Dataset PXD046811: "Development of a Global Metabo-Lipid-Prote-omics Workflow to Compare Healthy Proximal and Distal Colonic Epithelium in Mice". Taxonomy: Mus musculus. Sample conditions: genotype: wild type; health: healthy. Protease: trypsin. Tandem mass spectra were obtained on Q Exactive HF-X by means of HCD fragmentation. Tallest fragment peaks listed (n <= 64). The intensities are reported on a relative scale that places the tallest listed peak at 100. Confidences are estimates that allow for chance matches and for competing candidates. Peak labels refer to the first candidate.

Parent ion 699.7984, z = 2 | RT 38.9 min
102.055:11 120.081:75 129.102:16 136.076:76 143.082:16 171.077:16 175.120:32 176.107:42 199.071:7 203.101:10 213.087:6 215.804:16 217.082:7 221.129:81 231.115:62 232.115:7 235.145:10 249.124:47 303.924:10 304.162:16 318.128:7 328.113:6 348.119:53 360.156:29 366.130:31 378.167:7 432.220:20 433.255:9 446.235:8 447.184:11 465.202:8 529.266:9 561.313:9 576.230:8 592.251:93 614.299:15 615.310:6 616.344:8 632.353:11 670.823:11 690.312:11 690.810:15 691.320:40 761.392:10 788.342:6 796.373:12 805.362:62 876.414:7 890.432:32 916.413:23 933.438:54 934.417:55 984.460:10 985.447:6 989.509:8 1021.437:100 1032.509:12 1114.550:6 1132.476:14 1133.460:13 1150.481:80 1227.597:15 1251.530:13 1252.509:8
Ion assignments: 175.120 y(1), 304.162 y(2), 432.220 y(3), 592.251 y(4), 691.320 y(5), 805.362 y(6), 1021.437 y(8), 1150.481 y(9), 1251.530 y(10), 249.124 b(2), 378.167 b(3), 465.202 b(4), 788.342 y(6)-NH3, 1132.476 y(9)-H2O, 1133.460 y(9)-NH3, 231.115 b(2)-H2O, 360.156 b(3)-H2O, 447.184 b(4)-H2O, 576.230 b(5)-H2O, 221.129 a(2), 199.071 int. ES-H2O, 217.082 int. ES, 318.128 int. TES, 102.055 imm. E, 120.081 imm. F
Best candidate: FTESENVC(+57.02)QER
Estimated confidence: 90%
Modifications: carbamidomethylation on C8 | Elemental formula: C56H87N17O23S | Calculated mass: 1397.5881 Da | Mass error: -4.2 ppm | Matched intensity: 55% | Bond coverage: 10 of 10 | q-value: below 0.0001 | Species: Mus musculus | Measured neutral mass: 1397.582 Da | Stretches of unproven order: none